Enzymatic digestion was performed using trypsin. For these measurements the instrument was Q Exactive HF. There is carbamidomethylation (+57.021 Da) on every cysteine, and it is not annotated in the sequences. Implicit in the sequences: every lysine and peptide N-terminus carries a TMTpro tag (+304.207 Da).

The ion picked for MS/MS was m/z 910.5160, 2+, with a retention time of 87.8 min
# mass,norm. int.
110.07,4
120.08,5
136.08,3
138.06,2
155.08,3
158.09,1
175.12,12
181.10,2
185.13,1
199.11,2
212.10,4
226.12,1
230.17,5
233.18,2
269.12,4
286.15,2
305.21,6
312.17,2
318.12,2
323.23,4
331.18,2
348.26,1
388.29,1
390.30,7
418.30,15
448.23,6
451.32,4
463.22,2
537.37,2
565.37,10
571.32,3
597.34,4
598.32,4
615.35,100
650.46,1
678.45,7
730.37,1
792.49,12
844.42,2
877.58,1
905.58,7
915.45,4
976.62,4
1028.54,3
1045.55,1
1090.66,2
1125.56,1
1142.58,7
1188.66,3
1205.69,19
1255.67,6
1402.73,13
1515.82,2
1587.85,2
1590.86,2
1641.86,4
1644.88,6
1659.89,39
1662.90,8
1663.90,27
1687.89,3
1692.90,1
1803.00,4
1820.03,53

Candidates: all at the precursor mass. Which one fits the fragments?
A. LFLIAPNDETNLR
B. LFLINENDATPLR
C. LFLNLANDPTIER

Option C. How many b and y ions match? 7 for A, 9 for B and 17 for C.

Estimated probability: 0.99
Matched peaks:
y5 615.35
precursor 1820.03
b8 1205.69
b1 418.30
y12 1402.73
y1 175.12
b4 792.49
b2 565.37
b3 678.45
y10 1142.58
a1 390.30
b5 905.58
y11 1255.67
intact tag 305.21
imm. F 120.08
y8 915.45
y5-NH3 598.32
y5-H2O 597.34
b6 976.62
y9 1028.54
b8-NH3 1188.66
y2-H2O 286.15
int PT-H2O 181.10
a2 537.37
int PT 199.11
b7 1090.66
y7 844.42
y10-NH3 1125.56
a5 877.58
a3 650.46
y6 730.37
y1-NH3 158.09
int LA 185.13